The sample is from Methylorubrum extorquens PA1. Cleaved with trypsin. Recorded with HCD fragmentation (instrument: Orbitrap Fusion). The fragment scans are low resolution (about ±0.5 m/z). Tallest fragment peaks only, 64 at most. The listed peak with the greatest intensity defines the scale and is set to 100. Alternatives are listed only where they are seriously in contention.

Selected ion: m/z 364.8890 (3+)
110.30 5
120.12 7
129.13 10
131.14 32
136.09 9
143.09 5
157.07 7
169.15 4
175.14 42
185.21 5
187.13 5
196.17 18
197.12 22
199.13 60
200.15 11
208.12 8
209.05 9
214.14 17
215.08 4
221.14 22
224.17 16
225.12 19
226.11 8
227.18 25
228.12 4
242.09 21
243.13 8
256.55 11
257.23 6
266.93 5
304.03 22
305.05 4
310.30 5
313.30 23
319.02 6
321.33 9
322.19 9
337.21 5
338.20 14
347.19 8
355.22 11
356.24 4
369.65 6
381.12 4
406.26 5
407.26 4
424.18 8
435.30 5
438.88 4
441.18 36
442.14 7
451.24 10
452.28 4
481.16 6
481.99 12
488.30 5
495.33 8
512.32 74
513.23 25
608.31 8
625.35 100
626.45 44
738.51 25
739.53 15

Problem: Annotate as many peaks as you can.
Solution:
| m/z | ion |
|---|---|
| 625.35 | y5 |
| 512.32 | y4 |
| 626.45 | y5 M+1 |
| 175.14 | y1 |
| 441.18 | y3 |
| 738.51 | y6 |
| 513.23 | y4 M+1 |
| 313.30 | y5^2+ |
| 221.14 | y3^2+ |
| 242.09 | b2 |
| 225.12 | b2-NH3 |
| 214.14 | a2 |
| 224.17 | b2-H2O |
| 739.53 | y6 M+1 |
| 338.20 | b3-NH3 |
| 355.22 | b3 |
| 256.55 | y4^2+ |
| 424.18 | y3-NH3 |
| 608.31 | y5-NH3 |
| 157.07 | y1-H2O |
| 442.14 | y3 M+1 |
| 369.65 | y6^2+ |
| 337.21 | b3-H2O |

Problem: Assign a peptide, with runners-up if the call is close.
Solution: LQLILAHER
Posterior probability: 99%

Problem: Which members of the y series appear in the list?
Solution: y1, y3, y4, y5 and y6.

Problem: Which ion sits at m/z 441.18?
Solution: The peak at m/z 441.18 is y3: the last 3 residues (HER), charge 1+.

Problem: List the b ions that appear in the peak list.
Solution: b2 and b3.